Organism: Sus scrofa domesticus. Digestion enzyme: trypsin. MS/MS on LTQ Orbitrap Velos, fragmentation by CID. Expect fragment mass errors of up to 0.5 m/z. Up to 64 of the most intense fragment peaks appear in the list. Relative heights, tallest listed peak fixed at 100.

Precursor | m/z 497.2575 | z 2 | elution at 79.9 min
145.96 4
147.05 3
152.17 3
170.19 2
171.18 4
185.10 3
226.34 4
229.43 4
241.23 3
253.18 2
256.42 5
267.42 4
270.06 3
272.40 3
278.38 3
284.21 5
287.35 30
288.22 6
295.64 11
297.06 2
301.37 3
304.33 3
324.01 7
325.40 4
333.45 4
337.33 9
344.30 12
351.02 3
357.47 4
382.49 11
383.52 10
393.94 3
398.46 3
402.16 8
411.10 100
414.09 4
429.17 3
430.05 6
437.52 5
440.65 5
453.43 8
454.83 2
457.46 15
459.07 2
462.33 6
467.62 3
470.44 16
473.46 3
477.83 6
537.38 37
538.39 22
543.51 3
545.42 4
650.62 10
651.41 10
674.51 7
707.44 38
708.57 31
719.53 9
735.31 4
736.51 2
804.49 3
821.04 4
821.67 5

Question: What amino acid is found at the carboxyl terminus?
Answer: K, lysine.

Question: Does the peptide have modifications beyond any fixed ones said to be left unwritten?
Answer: Yes. Modification list: acetylation on the N-terminus.

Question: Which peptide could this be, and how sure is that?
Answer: (ac)-MLGIDFQK
ID confidence: 99%
Runners-up: nothing close

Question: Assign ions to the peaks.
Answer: 287.35 is b2; 344.30 is b3; 411.10 is y7(2+); 457.46 is b4; 537.38 is y4; 650.62 is y5; 707.44 is y6; 719.53 is b6

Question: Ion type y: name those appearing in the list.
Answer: y4, y5, y6 and y7.

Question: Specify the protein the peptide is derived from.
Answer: Cytochrome c oxidase subunit (COX6B2, A0A8D0ZCX2), residues 1 to 8.

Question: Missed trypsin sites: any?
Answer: Missed cleavages: none.